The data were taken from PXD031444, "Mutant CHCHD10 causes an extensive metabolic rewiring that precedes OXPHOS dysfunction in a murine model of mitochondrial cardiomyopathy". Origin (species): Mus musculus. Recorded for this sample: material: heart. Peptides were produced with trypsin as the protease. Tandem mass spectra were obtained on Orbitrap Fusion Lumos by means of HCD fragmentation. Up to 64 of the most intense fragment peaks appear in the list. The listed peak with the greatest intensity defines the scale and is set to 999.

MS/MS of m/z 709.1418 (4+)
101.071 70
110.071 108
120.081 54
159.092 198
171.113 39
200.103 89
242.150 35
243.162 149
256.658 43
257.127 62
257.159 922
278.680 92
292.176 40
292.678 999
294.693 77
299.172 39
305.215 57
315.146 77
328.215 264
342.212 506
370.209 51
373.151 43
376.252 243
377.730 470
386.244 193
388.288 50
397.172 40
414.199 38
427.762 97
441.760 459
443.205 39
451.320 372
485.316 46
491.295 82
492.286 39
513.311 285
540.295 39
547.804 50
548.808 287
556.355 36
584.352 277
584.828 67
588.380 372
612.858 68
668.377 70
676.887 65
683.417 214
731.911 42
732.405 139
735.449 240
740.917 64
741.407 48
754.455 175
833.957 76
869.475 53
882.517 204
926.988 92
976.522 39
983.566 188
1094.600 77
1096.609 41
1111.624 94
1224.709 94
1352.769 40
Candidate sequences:
1. [+304.2071]-AHAVAQVDAWQQLQTFFHK[+304.2071] (almost certain)
Modifications: a TMTpro tag on the N-terminus and a TMTpro tag on K19 | Calculated mass: 2832.5321 Da | Precursor error: +2.1 ppm | Matched intensity: 89% | Bonds covered: 18 of 18 | Protein: Acyl-coenzyme A thioesterase 2, mitochondrial (Acot2, Q9QYR9) | Protein positions: 429-447 | Measured neutral mass: 2832.538 Da
Identified fragments: b3²⁺ = 292.678, b2²⁺ = 257.159, b4²⁺ = 342.212, b5²⁺ = 377.730, b6²⁺ = 441.760, y1 = 451.320, y2 = 588.380, b8²⁺ = 548.808, b2 = 513.311, b3 = 584.352, b1 = 376.252, y3 = 735.449, b4 = 683.417, b6 = 882.517, imm W = 159.092, y5 = 983.566, b5 = 754.455, y9-NH3²⁺ = 732.405, imm H = 110.071, y7 = 1224.709, y6 = 1111.624, y12²⁺ = 926.988, int. AQ = 200.103, b7²⁺ = 491.295, int. WQ = 315.146, y6-NH3 = 1094.600, y2²⁺ = 294.693, y10²⁺ = 833.957, imm Q = 101.071, y8-NH3²⁺ = 668.377, y7²⁺ = 612.858, y8²⁺ = 676.887, y9²⁺ = 740.917, int. QQ = 257.127, intact tag = 305.215, imm F = 120.081, y11²⁺ = 869.475, int. QQL = 370.209, y6-NH3²⁺ = 547.804, a2 = 485.316, int. DAW = 373.151, y9-H2O²⁺ = 731.911, b8 = 1096.609, y8 = 1352.769, b8-NH3²⁺ = 540.295, b15²⁺ = 976.522, int. VAQ = 299.172, int. AV = 171.113, int. WQQ = 443.205, y5²⁺ = 492.286, int. AQVD = 414.199, a3 = 556.355, int. QL = 242.150